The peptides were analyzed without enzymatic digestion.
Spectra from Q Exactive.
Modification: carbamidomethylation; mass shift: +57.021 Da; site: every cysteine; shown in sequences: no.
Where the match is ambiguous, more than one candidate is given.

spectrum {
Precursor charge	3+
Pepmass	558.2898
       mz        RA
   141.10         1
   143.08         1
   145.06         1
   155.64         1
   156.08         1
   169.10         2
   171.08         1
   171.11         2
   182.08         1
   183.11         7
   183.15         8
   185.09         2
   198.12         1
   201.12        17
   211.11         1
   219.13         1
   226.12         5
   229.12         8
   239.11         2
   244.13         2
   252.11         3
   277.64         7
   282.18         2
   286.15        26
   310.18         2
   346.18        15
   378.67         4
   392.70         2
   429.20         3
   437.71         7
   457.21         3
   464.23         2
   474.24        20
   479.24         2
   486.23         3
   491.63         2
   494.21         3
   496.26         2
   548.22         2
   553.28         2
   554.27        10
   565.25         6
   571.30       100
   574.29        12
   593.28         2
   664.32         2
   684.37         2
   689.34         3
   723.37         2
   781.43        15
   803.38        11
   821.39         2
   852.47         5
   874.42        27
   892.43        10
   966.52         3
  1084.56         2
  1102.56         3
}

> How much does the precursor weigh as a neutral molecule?
Result 1671.848 Da; calc: (m/z − 1.00728) × 3.

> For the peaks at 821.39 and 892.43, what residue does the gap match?
The residue matching the gap of 71.04 is alanine (A), residue mass 71.04.

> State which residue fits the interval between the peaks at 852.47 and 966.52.
Gap 114.05: asparagine (N), residue mass 114.04.

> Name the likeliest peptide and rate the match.
  EVVNQHNAPIPQGGRG (very strong)

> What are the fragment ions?
ion	m/z
y4	346.18
y5	474.24
y6	571.30
y6^2	286.15
y7	684.37
y8	781.43
y9	852.47
y10	966.52
b2	229.12
b7	821.39
b8	892.43
b10	1102.56
y5-NH3	457.21
y6-NH3	554.27
y6-NH3^2	277.64
b2-H2O	211.11
b3-H2O	310.18
b6-H2O	689.34
b7-H2O	803.38
b8-H2O	874.42
b8-H2O^2	437.71
b10-H2O	1084.56
a2	201.12
int(AP-CO)	141.10
int(AP)	169.10
int(PQ-CO)	198.12
int(PQ)	226.12
int(HN)	252.11
int(API)	282.18
int(VNQH)	479.24
int(NQHN)	494.21
int(PQGGR)	496.26